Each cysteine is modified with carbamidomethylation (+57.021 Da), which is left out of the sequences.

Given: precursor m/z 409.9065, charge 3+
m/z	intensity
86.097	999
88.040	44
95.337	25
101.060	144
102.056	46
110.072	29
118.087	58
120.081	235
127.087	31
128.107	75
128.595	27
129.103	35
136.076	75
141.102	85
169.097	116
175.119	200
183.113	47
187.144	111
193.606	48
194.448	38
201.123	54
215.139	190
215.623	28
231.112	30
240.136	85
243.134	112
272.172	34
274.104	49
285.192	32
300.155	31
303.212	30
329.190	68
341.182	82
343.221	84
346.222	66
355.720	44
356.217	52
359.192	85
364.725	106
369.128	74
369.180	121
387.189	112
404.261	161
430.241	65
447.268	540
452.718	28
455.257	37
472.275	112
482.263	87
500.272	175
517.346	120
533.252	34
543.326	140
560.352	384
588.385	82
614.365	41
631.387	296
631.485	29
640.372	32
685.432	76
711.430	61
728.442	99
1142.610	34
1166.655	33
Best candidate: LEGSLPALTK[+43.0058]R (confidence 90%)
Mass error: -0.5 ppm
Matched intensity: 67%
Backbone bonds with an ion: 9 of 10
Species: Pseudomonas aeruginosa
Fragment annotation:
ion	m/z
Imm-L/I	86.10
Imm-E	102.06
internal PA-CO	141.10
internal PA	169.10
y1	175.12
internal SL-H2O	183.11
internal SL	201.12
a2	215.14
y3-NH3++	215.62
b2	243.13
internal EGS	274.10
b3	300.16
y2-NH3	329.19
y2	346.22
y6-H2O++	355.72
a4	359.19
y6++	364.73
b4-H2O	369.18
b4	387.19
y3-NH3	430.24
y3	447.27
a5	472.28
b5-H2O	482.26
b5	500.27
y4-NH3	543.33
y4	560.35
y5-NH3	614.37
y5	631.39
y6	728.44

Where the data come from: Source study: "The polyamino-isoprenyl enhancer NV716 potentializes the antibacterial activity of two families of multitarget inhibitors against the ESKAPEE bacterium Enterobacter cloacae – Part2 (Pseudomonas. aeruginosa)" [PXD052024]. The biological source of the sample is Pseudomonas aeruginosa BWHPSA046. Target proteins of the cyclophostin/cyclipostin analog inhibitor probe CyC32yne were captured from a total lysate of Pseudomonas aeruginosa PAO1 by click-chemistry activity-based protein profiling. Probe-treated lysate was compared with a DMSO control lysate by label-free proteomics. Sample conditions: strain: PAO1; material: total cell lysate; extract: streptavidin enrichment of desthiobiotin-clicked proteins. The protease used was trypsin. Acquisition was done on Q Exactive Plus. Fragment m/z values are singly charged equivalents where a charge could be assigned, and as recorded otherwise.